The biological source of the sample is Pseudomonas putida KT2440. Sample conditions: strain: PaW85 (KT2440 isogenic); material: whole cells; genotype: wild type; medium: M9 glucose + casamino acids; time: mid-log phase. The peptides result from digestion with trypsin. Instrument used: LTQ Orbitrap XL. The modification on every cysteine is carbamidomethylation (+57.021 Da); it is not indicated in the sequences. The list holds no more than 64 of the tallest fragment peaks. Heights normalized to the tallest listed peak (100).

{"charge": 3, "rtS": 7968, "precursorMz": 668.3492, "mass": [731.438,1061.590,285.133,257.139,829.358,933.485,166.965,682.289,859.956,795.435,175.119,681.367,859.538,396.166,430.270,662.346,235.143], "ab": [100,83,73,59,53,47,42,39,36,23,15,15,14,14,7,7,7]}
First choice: HFEGPNFISDKGTIVVSR (confidence 99%)
Precursor error: -0.7 ppm
Explained intensity: 90%
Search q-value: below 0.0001
Protein: Holocytochrome c synthetase (ccmF, Q88EY0)
Species: Pseudomonas putida
Neutral mass: 2002.026 Da
Ions assigned:
* 175.119 = y1
* 257.139 = a2
* 285.133 = b2
* 396.166 = b3-H2O
* 430.270 = y8++
* 662.346 = precursor-H2O+++
* 682.289 = b6
* 731.438 = y7
* 795.435 = y15++
* 829.358 = b7
* 859.538 = y8
* 859.956 = y16++
* 933.485 = y17++
* 1061.590 = y10